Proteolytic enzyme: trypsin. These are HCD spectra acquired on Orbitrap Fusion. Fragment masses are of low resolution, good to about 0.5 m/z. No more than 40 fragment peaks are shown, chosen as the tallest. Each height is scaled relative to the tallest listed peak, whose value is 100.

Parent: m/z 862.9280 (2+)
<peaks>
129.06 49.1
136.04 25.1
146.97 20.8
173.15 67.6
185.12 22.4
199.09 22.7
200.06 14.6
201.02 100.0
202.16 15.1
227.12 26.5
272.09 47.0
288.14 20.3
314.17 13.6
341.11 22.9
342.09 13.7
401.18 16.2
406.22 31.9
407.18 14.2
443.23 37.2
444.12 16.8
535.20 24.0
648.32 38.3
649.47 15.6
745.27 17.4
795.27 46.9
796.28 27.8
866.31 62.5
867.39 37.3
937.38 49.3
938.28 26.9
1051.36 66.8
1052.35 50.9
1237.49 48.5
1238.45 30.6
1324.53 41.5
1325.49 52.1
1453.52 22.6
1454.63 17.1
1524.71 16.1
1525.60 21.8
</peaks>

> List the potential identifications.
- SLAESWNAAFLESTAK | 99%

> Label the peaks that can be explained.
- b2, 201.02
- a2, 173.15
- y10, 1051.36
- y8, 866.31
- y10 13C, 1052.35
- y9, 937.38
- y1-H2O, 129.06
- y11, 1237.49
- b3, 272.09
- y7, 795.27
- y12, 1324.53
- y6, 648.32
- y8 13C, 867.39
- y4, 406.22
- y11 13C, 1238.45
- y7 13C, 796.28
- y9 13C, 938.28
- y5, 535.20
- y13, 1453.52
- y1, 146.97
- y13 13C, 1454.63
- b4, 401.18
- y14, 1524.71
- y6 13C, 649.47

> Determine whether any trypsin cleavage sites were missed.
Missed cleavages: none.

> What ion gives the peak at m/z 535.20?
You are looking at y5 at m/z 535.20, which corresponds to the last 5 residues (ESTAK), charge 1+.